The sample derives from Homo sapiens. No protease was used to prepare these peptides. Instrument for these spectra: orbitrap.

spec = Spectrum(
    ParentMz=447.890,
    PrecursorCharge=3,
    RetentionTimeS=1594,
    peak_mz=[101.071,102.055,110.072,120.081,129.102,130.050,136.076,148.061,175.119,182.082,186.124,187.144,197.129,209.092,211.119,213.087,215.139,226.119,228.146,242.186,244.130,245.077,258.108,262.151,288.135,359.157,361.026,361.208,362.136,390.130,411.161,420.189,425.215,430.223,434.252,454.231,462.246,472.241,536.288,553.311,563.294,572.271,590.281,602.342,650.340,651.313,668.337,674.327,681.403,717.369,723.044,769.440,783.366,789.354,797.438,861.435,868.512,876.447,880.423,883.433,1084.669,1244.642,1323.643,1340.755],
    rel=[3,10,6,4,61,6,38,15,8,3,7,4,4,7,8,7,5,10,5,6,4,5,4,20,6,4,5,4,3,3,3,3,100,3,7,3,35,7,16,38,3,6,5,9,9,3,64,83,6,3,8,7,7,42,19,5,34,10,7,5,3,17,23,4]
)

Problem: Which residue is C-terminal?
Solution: Arginine, R.

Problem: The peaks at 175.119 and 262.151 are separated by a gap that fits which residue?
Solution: Subtraction gives 87.032, which matches the residue mass of serine (S) (87.032).

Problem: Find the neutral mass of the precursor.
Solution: (m/z − 1.00728) × 3 = 1340.648 Da.

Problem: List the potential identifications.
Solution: ARFSPDDKYSR, 99%

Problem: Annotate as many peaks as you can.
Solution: 175.119 y1+; 262.151 y2+; 425.215 y3+; 553.311 y4+; 668.337 y5+; 783.366 y6+; 880.423 y7+; 228.146 b2+; 462.246 b4+; 674.327 b6+; 789.354 b7+; 536.288 y4-NH3+; 651.313 y5-NH3+; 211.119 b2-NH3+; 434.252 a4+; 213.087 PD internal; 244.130 DK internal; 359.157 DDK internal; 120.081 imm F; 136.076 imm Y

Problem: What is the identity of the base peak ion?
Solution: m/z 425.215, ion y3+, the last 3 residues (YSR), charge 1+.